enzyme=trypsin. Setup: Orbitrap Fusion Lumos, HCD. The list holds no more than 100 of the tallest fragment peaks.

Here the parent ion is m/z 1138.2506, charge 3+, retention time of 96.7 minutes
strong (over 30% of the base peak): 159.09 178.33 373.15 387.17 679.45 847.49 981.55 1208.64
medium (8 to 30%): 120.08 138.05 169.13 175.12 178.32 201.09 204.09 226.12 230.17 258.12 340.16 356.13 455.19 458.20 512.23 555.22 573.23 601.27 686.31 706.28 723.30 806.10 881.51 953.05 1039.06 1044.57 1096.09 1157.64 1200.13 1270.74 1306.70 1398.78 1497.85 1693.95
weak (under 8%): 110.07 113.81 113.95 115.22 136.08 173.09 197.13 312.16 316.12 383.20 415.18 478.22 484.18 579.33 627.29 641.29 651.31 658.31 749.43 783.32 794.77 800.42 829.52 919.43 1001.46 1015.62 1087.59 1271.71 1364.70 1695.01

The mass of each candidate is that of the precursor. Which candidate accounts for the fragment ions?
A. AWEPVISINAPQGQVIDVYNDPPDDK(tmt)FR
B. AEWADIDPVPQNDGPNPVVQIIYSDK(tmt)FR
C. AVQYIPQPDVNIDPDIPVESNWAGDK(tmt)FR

The answer is B, AEWADIDPVPQNDGPNPVVQIIYSDK(tmt)FR. b and y ions matched to peaks: 5 for A, 23 for B and 3 for C.

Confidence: 99%
Ions assigned: immonium F 120.08, immonium Y 136.08, immonium W 159.09, internal PV-CO 169.13, a2 173.09, y1 175.12, internal PV 197.13, b2 201.09, internal PQ 226.12, whole tag 230.17, internal WA 258.12, internal PQN 340.16, internal WAD 373.15, b3 387.17, internal ADID 415.18, internal PQND 455.19, b4 458.20, b5-H2O 555.22, b5 573.23, y7 2+ 579.33, internal PVPQND 651.31, y3 679.45, b6 686.31, y10 2+ 749.43, b7-H2O 783.32, y12 2+ 847.49, y5 881.51, y14 2+ 953.05, y15 2+ 981.55, y16 2+ 1039.06, y6 1044.57, y17-NH3 2+ 1087.59, y17 2+ 1096.09, y7 1157.64, y19-NH3 2+ 1200.13, y19 2+ 1208.64, y8 1270.74, y21 2+ 1306.70, y9 1398.78, y10 1497.85, y12 1693.95